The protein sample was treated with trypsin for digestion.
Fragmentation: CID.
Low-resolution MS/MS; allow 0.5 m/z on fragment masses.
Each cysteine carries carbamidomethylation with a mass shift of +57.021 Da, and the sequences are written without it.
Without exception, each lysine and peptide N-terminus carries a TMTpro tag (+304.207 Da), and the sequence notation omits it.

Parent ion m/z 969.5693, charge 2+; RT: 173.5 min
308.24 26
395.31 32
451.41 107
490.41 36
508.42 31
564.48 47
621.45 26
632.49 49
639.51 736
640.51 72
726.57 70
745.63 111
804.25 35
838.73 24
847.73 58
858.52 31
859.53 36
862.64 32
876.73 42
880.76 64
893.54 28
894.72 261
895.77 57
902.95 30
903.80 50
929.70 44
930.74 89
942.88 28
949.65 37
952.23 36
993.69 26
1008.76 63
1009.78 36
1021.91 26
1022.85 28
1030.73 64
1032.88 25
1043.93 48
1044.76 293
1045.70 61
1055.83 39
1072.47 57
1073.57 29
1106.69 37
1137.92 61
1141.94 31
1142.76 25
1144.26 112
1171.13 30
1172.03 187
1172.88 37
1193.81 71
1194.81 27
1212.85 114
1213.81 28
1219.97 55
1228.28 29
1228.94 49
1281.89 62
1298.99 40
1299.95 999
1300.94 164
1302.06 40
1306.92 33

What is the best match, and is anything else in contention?
DIVINANPASPPLSLL
Conf.: secure, 99%
Lower-ranked matches: none

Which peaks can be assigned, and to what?
- 1299.95: b10
- 639.51: y6
- 1044.76: b7
- 894.72: y9
- 1300.94: b10 isotope
- 1212.85: b9
- 745.63: b4
- 930.74: b6
- 640.51: y6 isotope
- 1193.81: y12
- 726.57: y7
- 1008.76: y10
- 1281.89: b10-H2O
- 1045.70: b7 isotope
- 895.77: y9 isotope
- 632.49: b3
- 876.73: y9-H2O
- 1009.78: y10 isotope
- 1306.92: y13
- 1141.94: b8
- 1213.81: b9 isotope
- 621.45: y6-H2O
- 1142.76: b8 isotope

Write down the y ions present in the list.
y6, y7, y9, y10, y12 and y13.